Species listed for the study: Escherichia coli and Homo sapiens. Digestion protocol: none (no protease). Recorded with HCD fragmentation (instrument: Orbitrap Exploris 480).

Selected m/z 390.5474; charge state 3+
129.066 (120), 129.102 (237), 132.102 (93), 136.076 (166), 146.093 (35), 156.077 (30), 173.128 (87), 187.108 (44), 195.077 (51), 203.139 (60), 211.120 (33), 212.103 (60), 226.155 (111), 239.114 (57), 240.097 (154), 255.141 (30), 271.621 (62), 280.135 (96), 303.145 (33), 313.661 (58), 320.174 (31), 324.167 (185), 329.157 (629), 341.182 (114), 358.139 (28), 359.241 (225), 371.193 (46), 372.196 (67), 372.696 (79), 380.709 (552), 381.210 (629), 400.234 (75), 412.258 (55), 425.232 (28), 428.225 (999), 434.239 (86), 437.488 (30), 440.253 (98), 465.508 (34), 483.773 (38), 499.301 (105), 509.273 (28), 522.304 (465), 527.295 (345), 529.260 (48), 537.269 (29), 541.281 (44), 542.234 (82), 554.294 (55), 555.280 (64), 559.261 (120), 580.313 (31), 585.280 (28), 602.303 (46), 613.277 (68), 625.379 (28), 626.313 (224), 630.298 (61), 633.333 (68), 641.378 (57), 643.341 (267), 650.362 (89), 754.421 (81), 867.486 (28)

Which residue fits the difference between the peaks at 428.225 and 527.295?
The step is 99.070; valine (V) has residue mass 99.068 and matches it.

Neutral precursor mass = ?
1168.620 Da, from (m/z − 1.00728) × 3.

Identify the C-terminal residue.
It is alanine (A).

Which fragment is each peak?
| m/z | ion |
|---|---|
| 643.34 | y6+ |
| 329.16 | b3+ |
| 428.23 | b4+ |
| 527.30 | b5+ |
| 434.24 | b8++ |
| 483.77 | b9++ |
| 529.26 | y5-NH3+ |
| 626.31 | y6-NH3+ |
| 313.66 | y6-NH3++ |
| 156.08 | b3-H2O++ |
| 425.23 | b8-H2O++ |
| 499.30 | a5+ |
| 341.18 | internal PKD |
| 371.19 | internal GDVV |
| 440.25 | internal VPKD |
| 554.29 | internal PKDVN |

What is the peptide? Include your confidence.
  RGDVVPKDVNA, 0.99

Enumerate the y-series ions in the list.
y6.

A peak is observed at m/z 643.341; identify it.
m/z 643.341 = y6+; the last 6 residues (PKDVNA), charge 1+.

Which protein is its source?
Tubulin alpha-1A chain (TUBA1A, Q71U36, Homo sapiens), residues 320 to 330 (other genes whose proteins hold it: 5).